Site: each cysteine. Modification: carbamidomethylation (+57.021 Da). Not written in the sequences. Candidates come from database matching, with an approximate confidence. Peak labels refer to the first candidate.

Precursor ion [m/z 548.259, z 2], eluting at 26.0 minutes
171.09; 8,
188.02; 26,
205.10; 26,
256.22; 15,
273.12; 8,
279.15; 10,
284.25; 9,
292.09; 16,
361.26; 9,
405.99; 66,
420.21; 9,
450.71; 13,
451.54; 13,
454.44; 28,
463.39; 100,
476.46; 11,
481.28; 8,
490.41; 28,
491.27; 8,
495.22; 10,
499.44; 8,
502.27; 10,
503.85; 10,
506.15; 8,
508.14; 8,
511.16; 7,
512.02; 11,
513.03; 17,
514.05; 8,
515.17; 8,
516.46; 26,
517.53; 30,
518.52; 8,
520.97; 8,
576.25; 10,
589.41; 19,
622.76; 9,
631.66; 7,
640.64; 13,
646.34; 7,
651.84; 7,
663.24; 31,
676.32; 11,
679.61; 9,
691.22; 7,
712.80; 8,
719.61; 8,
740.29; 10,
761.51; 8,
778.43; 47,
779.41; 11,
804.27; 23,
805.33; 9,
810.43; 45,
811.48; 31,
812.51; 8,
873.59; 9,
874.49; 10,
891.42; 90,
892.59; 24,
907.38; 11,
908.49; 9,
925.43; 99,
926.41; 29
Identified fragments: 171.09 (b2) | 205.10 (y1) | 292.09 (y2) | 420.21 (y3) | 463.39 (y7^2) | 646.34 (y5-NH3) | 663.24 (y5) | 676.32 (b6) | 778.43 (y6) | 779.41 (y6 iso1) | 874.49 (b8-NH3) | 891.42 (b8) | 892.59 (b8 iso1) | 907.38 (y7-H2O) | 925.43 (y7) | 926.41 (y7 iso1)
Sequences that fit:
- AVFDENKSW: 0.99
From protein: Coagulation factor V (F5, P12259) | Protein positions: 549-557 | Species: Homo sapiens | Observed mass: 1094.503 Da | Residues whose order the peaks leave open: A1-V2, E5-N6

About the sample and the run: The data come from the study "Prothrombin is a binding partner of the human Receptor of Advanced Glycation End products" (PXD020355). Species sampled: Homo sapiens. The sample: material: plasma; extract: pull-down eluate, SDS-PAGE gel band, trypsin and chymotrypsin in-gel digest; fraction: gel spot 35. Digested with chymotrypsin. How were the spectra acquired? On LTQ Orbitrap, using CID. Fragment m/z values are accurate only to about 0.5.